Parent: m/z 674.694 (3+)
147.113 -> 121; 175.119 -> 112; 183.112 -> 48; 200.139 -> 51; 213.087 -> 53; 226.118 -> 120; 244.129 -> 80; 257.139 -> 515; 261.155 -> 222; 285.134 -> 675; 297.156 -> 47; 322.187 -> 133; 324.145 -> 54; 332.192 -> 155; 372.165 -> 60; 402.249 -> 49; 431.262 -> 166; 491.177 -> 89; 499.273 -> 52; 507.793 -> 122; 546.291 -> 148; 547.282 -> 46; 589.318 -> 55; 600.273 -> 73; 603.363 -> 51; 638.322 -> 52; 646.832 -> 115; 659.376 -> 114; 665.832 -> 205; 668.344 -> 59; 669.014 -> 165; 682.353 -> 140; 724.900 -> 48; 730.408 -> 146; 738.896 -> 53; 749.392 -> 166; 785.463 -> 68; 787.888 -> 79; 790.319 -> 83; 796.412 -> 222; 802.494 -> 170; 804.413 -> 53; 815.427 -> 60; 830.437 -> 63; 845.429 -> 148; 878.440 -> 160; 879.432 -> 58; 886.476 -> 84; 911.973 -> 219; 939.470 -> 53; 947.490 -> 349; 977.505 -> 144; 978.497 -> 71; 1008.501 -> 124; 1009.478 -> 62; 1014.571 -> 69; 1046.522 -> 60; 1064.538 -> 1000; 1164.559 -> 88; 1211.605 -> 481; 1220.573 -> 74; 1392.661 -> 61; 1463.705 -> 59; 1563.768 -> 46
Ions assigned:
m/z 147.113: y1 +K
m/z 261.155: y2 +N
m/z 332.192: y3 +A
m/z 431.262: y4 +V
m/z 546.291: y5 +D
m/z 659.376: y6 +L
m/z 730.408: y7 +A
m/z 845.429: y8 +D
m/z 1008.501: y9 +Y
m/z 1220.573: y11 +PD
m/z 830.437: y15++
m/z 911.973: y16++ +Y
m/z 947.490: y17++ +A
m/z 200.139: b2 +KA
m/z 802.494: b7
m/z 1014.571: b9 +PD
m/z 507.793: b9++
m/z 589.318: b10++ +Y
m/z 646.832: b11++ +D
m/z 682.353: b12++ +A
m/z 738.896: b13++ +L
m/z 796.412: b14++ +D
m/z 244.129: y2-NH3
m/z 183.112: b2-NH3
m/z 785.463: b7-NH3
m/z 499.273: b9-NH3++
m/z 638.322: b11-NH3++
m/z 787.888: b14-NH3++
m/z 669.014: p-NH3+++
m/z 213.087: int. PD
m/z 491.177: int. PDYD
Shortlist:
* KAYVRLAPDYDALDVANK (almost certain)
Modified residues: none
Calculated monoisotopic mass: 2021.0582 Da
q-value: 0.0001
Taxon: Mus musculus
Neutral mass: 2021.060 Da
Looks chimeric with: HFSVEGQLEFR (2+, m/z 674.84): y1 175.119, b2 285.134, y2 322.187, b3 372.165, y6 749.392, y7 878.440, y8 977.505, y9 1064.538, y10 1211.605

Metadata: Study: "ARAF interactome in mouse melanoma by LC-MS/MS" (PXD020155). The specimen is from Mus musculus. Experimental condition: strain: NRAS-mutated mouse melanoma cells; material: cultured melanoma cells; medium: HAM F-12 with 10% fetal bovine serum; extract: anti-ARAF immunoprecipitation, on-bead tryptic digest. Digestion enzyme: trypsin. Spectra from Q Exactive HF-X, fragmentation method HCD.